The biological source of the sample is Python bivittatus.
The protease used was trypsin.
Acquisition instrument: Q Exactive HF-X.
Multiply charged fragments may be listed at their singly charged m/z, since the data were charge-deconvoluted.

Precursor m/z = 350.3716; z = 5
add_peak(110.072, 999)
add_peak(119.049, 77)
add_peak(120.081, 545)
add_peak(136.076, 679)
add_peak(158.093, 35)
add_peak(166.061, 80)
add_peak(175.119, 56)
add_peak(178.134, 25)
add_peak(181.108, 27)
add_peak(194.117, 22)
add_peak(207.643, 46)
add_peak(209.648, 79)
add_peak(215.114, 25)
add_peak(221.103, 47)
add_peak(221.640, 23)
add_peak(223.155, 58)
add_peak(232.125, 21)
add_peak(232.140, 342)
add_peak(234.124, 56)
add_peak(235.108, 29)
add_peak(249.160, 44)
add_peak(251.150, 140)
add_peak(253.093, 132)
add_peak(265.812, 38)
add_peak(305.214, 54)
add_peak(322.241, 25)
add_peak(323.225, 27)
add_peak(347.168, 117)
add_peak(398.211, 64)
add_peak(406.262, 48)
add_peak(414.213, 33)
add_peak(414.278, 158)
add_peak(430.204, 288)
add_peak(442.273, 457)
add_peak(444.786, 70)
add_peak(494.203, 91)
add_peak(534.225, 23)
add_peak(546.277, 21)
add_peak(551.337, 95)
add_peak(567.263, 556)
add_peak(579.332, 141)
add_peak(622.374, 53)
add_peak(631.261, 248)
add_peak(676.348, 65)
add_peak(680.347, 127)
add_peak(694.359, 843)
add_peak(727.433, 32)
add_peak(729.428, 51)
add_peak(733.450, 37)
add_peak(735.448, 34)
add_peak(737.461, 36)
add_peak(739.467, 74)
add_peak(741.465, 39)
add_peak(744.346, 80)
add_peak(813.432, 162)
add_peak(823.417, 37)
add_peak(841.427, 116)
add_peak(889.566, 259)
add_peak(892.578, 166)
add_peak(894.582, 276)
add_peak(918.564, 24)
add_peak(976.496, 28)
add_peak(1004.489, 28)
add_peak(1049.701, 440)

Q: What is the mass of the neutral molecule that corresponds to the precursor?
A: Take the m/z, subtract 1.00728, multiply what remains by 5, and you get 1746.822 Da.

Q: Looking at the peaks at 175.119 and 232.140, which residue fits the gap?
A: Observed 57.021, residue mass 57.021, matched to glycine (G).

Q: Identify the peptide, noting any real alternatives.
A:
1. (tmtpro)-HHDFYLHM(ox)DGR 99%

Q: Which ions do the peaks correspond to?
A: immonium H at 110.072, immonium F at 120.081, immonium Y at 136.076, y1-NH3 at 158.093, y1 at 175.119, y2-NH3 at 215.114, b1 2+ at 221.640, internal LH-CO at 223.155, b3 3+ at 232.125, y2 at 232.140, internal LH at 251.150, internal HD at 253.093, intact tag at 305.214, y3 at 347.168, internal YLH at 414.213, a1 at 414.278, y4-CH4SO at 430.204, b1 at 442.273, y4 at 494.203, a2 at 551.337, y5-CH4SO at 567.263, b2 at 579.332, y5 at 631.261, b3-H2O at 676.348, y6-CH4SO at 680.347, b3 at 694.359, y6 at 744.346, a4 at 813.432, b4-H2O at 823.417, b4 at 841.427, a5 at 976.496, b5 at 1004.489

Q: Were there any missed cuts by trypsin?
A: Missed cleavages: none.

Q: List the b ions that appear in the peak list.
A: b1, b2, b3, b4 and b5.